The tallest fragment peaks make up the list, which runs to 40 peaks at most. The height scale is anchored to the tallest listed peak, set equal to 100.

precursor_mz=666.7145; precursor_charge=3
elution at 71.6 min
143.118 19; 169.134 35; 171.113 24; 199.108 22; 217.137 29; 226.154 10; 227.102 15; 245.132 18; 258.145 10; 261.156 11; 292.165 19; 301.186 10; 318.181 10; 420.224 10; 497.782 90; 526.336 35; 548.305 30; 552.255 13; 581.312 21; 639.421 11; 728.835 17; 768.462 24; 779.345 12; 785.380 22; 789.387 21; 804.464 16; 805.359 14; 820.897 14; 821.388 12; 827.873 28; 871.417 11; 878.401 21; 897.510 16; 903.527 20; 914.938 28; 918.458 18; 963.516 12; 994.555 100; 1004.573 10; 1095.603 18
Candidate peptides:
1) YKQTLLGVTPEELPKGPK, 99%
Share of listed intensity explained: 58%; Protein: Rho GDP-dissociation inhibitor 3 (NEMVEDRAFT_v1g170702, A7SHH6); Residues: 46-63; Order not shown by the fragments: Y1-K2, T4-G7, P14-K15, G16-K18
Peak labels:
ion	m/z
int LG-CO	143.118
int LG	171.113
int TP	199.108
y2-H2O	226.154
int PE	227.102
int GVT	258.145
b2	292.165
y3	301.186
b3	420.224
y9^2	497.782
y5	526.336
y10^2	548.305
y6	639.421
y7	768.462
b7	804.464
y8	897.510
b8	903.527
y9	994.555
b9	1004.573
y10	1095.603

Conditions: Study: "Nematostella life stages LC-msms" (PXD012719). The origin of the sample is Nematostella vectensis. For digestion, trypsin was used. Which instrument and fragmentation? Q Exactive and HCD.